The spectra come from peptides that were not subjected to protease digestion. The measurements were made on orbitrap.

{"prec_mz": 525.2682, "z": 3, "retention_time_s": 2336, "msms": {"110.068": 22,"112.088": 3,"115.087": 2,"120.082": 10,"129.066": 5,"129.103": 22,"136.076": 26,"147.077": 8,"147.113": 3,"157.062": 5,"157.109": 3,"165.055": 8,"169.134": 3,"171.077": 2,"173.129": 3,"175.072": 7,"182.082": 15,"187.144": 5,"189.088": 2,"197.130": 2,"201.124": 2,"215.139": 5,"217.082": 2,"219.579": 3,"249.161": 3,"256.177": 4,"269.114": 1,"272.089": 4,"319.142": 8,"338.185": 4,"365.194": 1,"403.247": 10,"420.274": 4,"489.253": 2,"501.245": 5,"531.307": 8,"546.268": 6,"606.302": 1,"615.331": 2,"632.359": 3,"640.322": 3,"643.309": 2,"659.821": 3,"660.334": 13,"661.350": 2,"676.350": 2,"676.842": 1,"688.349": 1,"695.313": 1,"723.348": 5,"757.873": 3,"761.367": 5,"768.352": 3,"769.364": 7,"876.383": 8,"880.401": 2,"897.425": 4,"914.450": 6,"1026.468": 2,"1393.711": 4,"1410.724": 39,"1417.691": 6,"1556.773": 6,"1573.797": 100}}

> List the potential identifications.
RVFQEQERYRY (confidence 0.99)

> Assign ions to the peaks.
R-NH3 immonium = 112.088, F immonium = 120.082, Y immonium = 136.076, y1 = 182.082, b2 = 256.177, y2 = 338.185, b3 = 403.247, y3 = 501.245, b4 = 531.307, y4-NH3 = 640.322, y9++ = 659.821, b10-NH3++ = 688.349, y5-NH3 = 769.364, y6-NH3 = 897.425, y6 = 914.450, y7-NH3 = 1026.468, y10 = 1417.691, parent = 1573.797

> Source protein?
Nuclear factor related to kappa-B-binding protein (NFRKB, Q6P4R8), residues 519 to 529.

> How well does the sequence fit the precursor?
The m/z calculates to 525.2672, so the error is +1.9 ppm.